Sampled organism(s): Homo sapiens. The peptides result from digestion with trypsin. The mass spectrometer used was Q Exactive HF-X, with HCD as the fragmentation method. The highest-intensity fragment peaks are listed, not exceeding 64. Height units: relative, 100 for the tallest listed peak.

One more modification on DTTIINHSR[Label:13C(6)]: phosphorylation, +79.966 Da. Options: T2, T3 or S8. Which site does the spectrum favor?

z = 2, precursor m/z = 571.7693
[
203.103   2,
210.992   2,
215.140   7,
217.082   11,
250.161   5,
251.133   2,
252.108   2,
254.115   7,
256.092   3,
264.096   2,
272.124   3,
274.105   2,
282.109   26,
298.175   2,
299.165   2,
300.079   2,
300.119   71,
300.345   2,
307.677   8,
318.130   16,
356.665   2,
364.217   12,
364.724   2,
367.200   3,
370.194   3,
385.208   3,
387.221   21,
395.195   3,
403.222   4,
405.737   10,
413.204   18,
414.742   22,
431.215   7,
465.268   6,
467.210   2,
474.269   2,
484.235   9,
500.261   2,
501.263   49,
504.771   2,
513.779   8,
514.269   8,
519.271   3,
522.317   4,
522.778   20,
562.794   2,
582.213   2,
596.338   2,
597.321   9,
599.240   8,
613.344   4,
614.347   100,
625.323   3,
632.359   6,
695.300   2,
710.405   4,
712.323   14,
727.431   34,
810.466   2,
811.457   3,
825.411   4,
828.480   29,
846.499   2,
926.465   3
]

Placement on S8 fits b3 at 318.130, y4 at 599.240 and y5 at 712.323; placement on T3 does not. Supporting ion data: b2 at 217.082, b3 at 318.130 and y5 at 712.323. Fit: S8, not T2. The modification is located at S8, i.e. DTTIINHS[Phospho]R[Label:13C(6)].

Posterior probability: 0.99
Identified fragments: 614.347 y5-H3PO4, 300.119 y4^2, 501.263 y4-H3PO4, 727.431 y6-H3PO4, 828.480 y7-H3PO4, 414.742 y7-H3PO4^2, 387.221 y3-H3PO4, 522.778 p-H3PO4^2, 413.204 y6^2, 318.130 b3, 712.323 y5, 364.217 y6-H3PO4^2, 217.082 b2, 599.240 y4, 307.677 y5-H3PO4^2, 431.215 b4, 215.140 int TI, 465.268 y8-H3PO4^2, 250.161 y2-H3PO4, 825.411 y6, 403.222 a4, 926.465 y7, 582.213 y4-NH3, 695.300 y5-NH3, 356.665 y5^2, 203.103 int TT, 251.133 y4-H3PO4^2, 252.108 int NH